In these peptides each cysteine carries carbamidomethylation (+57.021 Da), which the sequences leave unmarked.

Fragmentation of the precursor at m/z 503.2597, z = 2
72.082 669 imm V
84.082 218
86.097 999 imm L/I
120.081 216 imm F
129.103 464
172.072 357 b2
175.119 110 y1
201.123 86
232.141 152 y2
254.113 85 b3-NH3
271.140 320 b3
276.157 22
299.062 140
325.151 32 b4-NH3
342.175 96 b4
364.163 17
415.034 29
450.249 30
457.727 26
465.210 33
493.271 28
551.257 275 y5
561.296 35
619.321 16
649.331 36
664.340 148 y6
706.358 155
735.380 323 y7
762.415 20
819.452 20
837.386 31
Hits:
#1 NGVAIGFDGR, 99%
Modifications: none | Precursor mass error: +0.9 ppm | Bonds covered: 6 of 9 | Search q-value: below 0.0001 | Source protein: Phosphoglucomutase-2 (pgm-2, O45934) | Location: 91-100 | Stretches of unproven order: N1-G2, G6-D8

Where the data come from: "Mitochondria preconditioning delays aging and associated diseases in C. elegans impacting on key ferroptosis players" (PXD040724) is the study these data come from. The origin of the sample is Caenorhabditis elegans. Experimental condition: material: whole worms; extract: tryptic digest of worm lysate. Proteolytic enzyme: trypsin. The mass spectrometer was Q Exactive.